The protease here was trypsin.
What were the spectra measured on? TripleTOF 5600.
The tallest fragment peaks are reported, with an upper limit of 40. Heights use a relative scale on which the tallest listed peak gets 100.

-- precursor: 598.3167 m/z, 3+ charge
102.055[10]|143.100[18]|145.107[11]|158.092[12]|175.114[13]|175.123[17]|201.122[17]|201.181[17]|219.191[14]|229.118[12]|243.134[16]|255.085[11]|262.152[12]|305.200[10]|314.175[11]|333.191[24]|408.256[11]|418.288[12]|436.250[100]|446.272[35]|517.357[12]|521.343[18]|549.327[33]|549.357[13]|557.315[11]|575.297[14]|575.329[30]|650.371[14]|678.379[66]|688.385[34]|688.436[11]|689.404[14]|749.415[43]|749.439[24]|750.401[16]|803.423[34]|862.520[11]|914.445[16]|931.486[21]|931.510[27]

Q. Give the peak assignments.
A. y2 (262.152) | y3 (333.191) | y4 (446.272) | y7 (803.423) | y8 (931.486) | b1 (436.250) | b3 (678.379) | b4 (749.415) | y1-NH3 (158.092) | y8-NH3 (914.445) | a1 (408.256) | a2 (521.343) | int(DI-CO) (201.122) | int(DI) (229.118) | int(LE) (243.134) | Imm-E (102.055)

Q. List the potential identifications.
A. (+304.21)-MLEALQDIEIASR (confidence 99%)

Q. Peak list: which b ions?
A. b1, b3 and b4.